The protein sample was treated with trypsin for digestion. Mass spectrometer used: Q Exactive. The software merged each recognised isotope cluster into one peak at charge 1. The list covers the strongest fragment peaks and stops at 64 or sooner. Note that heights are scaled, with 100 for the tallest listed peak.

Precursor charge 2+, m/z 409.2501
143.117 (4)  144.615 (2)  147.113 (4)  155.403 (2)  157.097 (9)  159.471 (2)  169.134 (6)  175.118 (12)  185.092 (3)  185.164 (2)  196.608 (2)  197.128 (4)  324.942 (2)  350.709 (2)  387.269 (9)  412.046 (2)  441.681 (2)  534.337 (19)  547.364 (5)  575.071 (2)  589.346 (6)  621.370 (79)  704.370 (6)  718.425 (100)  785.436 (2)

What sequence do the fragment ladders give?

Charge 2+ and m/z 409.2501 put the neutral mass of the precursor at 816.486 Da.

y-ion series, C-terminus onward, starting at 19.018 (water plus a proton):
y1 175.118: +156.100 = R
y3 387.269: +212.151 = maybe L/I + V; order not shown
y4 534.337: +147.068 = F
y5 621.370: +87.033 = S
y6 718.425: +97.055 = P
Beyond the last y ion, up to the whole peptide (MH+): 99.07 = V

Together the steps give VPSF[gap 212.151]R, with each open stretch written as its mass.

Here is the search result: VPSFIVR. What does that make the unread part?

212.151 = IV (calculated 212.152)
Total: 816.486 Da calculated, 816.486 Da from the precursor.

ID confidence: 99%
What each peak is: y6 at 718.425; y5 at 621.370; y4 at 534.337; y1 at 175.118; int(PS-CO) at 157.097; y3 at 387.269; a2 at 169.134; b2 at 197.128; int(PS) at 185.092; y6-H2O++ at 350.709